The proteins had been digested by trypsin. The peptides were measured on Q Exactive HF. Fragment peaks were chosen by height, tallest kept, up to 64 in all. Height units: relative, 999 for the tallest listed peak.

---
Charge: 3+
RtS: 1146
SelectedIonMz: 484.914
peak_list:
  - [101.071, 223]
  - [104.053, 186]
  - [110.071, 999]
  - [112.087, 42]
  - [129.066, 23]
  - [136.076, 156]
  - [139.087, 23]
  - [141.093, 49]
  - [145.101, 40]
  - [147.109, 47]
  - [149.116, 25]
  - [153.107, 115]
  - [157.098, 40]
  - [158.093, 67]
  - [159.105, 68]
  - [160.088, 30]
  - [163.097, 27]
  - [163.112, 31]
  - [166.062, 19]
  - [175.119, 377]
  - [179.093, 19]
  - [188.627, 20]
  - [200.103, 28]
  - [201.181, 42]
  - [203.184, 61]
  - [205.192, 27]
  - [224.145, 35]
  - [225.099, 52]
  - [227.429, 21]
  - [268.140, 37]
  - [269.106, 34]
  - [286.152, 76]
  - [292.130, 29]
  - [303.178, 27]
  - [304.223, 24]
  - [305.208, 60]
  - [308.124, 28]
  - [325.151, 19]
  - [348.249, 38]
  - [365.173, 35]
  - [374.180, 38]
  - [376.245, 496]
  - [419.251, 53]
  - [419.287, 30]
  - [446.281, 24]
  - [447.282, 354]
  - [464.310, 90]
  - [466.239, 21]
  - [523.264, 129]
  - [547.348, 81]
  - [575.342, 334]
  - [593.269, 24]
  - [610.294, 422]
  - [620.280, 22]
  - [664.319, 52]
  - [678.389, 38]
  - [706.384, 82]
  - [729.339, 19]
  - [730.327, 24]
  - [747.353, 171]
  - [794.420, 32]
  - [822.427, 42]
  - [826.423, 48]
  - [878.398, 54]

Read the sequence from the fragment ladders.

The precursor at m/z 484.914, charge 3+, has a neutral mass of 1451.720 Da.

Series: y; read from: C-terminus; start: water plus a proton (19.018):
y1 175.119: +156.101 = R
y2 303.178: +128.059 = Q
y3 466.239: +163.061 = Y
y4 523.264: +57.025 = G
y5 610.294: +87.030 = S
y6 747.353: +137.059 = H
y7 878.398: +131.045 = M
Last y ion to MH+: 574.33 = a gap that could be N + R, after taking off the terminal +304.21

b series (read from the N-terminus; start 1.007, a proton):
b1 376.245: +375.238 = A with the terminal +304.21
b2 447.282: +71.037 = A
b3 575.342: +128.060 = Q
b4 706.384: +131.042 = M

Answer: the peptide is [iTRAQ8plex]-AAQMHSGYQR, with calculated mass 1451.725 Da.

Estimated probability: 99%
Interpreted peaks: 101.071 imm. Q, 104.053 imm. M, 110.071 imm. H, 112.087 imm. R-NH3, 136.076 imm. Y, 158.093 y1-NH3, 175.119 y1, 200.103 AQ internal, 225.099 HS internal, 269.106 MH internal, 286.152 y2-NH3, 292.130 YQ internal, 303.178 y2, 308.124 SGY internal, 348.249 a1, 365.173 y6-H2O++, 374.180 y6++, 376.245 b1, 419.287 a2, 447.282 b2, 466.239 y3, 523.264 y4, 547.348 a3, 575.342 b3, 593.269 y5-NH3, 610.294 y5, 678.389 a4, 706.384 b4, 729.339 y6-H2O, 730.327 y6-NH3, 747.353 y6, 826.423 b5-NH3, 878.398 y7